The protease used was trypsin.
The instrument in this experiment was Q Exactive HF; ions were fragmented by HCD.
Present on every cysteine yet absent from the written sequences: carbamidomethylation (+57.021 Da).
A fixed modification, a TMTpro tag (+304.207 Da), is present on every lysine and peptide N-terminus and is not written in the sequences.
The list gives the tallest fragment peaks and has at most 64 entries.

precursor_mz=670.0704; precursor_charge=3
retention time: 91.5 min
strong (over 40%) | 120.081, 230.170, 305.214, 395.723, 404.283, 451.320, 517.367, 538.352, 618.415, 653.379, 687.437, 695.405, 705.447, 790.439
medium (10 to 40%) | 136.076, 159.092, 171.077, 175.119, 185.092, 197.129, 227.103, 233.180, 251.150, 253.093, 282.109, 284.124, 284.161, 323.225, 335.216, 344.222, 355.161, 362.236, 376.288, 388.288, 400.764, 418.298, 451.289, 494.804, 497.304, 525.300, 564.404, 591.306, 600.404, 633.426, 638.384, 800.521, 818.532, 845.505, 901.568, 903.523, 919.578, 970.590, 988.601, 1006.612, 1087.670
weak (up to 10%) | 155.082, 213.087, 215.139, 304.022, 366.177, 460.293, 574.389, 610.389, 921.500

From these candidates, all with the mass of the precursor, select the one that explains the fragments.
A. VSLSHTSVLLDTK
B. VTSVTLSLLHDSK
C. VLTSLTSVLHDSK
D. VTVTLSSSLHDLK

Choice C (VLTSLTSVLHDSK).

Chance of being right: 99%
Ion assignments: 451.320 (y1), 538.352 (y2), 653.379 (y3), 790.439 (y4), 395.723 (y4^2), 903.523 (y5), 404.283 (b1), 517.367 (b2), 618.415 (b3), 705.447 (b4), 818.532 (b5), 919.578 (b6), 1006.612 (b7), 600.404 (b3-H2O), 687.437 (b4-H2O), 800.521 (b5-H2O), 901.568 (b6-H2O), 988.601 (b7-H2O), 1087.670 (b8-H2O), 376.288 (a1), 197.129 (int. LT-H2O), 215.139 (int. LT), 251.150 (int. LH), 253.093 (int. HD), 366.177 (int. LHD), 305.214 (cleaved tag)